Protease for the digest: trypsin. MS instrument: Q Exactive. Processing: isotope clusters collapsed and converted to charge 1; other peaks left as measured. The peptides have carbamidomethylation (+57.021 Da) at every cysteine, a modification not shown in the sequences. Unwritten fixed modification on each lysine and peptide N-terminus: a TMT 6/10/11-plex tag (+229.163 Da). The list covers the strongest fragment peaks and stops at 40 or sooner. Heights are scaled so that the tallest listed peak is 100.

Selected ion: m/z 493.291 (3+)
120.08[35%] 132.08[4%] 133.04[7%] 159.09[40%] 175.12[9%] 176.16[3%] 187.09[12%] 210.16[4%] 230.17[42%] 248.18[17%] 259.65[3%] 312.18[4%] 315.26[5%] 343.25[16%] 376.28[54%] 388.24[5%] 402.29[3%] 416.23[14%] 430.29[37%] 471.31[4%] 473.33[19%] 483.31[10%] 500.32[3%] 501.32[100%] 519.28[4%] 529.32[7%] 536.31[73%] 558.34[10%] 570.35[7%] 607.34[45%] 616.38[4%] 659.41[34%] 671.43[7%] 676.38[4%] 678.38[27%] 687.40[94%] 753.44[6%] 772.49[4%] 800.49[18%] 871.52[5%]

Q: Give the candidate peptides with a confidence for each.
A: LSAWLAACK, probability 99%

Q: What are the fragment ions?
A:
| m/z | ion |
|---|---|
| 376.28 | y1 |
| 536.31 | y2 |
| 607.34 | y3 |
| 678.38 | y4 |
| 343.25 | b1 |
| 430.29 | b2 |
| 501.32 | b3 |
| 687.40 | b4 |
| 800.49 | b5 |
| 871.52 | b6 |
| 519.28 | y2-17 |
| 483.31 | b3-18 |
| 315.26 | a1 |
| 402.29 | a2 |
| 473.33 | a3 |
| 659.41 | a4 |
| 772.49 | a5 |
| 133.04 | imm. C(cam) |
| 159.09 | imm. W |
| 230.17 | cleaved tag |

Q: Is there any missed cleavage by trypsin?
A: Count: 0.